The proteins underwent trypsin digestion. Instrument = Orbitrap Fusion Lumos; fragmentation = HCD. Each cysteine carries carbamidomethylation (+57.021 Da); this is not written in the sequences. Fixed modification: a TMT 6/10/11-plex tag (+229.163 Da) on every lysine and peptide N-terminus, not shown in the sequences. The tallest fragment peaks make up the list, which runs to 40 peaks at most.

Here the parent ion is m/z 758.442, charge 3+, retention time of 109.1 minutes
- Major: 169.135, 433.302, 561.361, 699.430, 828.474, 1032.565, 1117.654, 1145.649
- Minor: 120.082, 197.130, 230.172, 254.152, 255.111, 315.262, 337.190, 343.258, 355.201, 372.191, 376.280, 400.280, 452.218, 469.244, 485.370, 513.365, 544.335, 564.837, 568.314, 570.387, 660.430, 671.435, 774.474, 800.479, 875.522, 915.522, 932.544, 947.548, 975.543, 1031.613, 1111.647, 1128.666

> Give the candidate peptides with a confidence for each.
IGLGEEFGLPVGTNVQGK, 0.99

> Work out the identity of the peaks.
Imm-F 120.082, internal PV-CO 169.135, internal PV 197.130, tag ion 230.172, internal PVG 254.152, a1+ 315.262, b1+ 343.258, internal PVGT 355.201, internal VGTN 372.191, y1+ 376.280, b2+ 400.280, y2+ 433.302, internal PVGTN 469.244, a3+ 485.370, b3+ 513.365, y3-NH3+ 544.335, y3+ 561.361, y9++ 564.837, internal PVGTNV 568.314, b4+ 570.387, y4+ 660.430, a5+ 671.435, b5+ 699.430, y5+ 774.474, a6+ 800.479, b6+ 828.474, y6+ 875.522, y7-NH3+ 915.522, y7+ 932.544, a7+ 947.548, b7+ 975.543, y8+ 1031.613, b8+ 1032.565, y9-NH3+ 1111.647, a9+ 1117.654, y9+ 1128.666, b9+ 1145.649

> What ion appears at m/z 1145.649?
m/z 1145.649 is assigned as b9+, that is, the first 9 residues (IGLGEEFGL), charge 1+.

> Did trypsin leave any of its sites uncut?
None were missed.

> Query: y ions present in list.
y1, y2, y3, y4, y5, y6, y7, y8 and y9.

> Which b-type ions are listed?
b1, b2, b3, b4, b5, b6, b7, b8 and b9.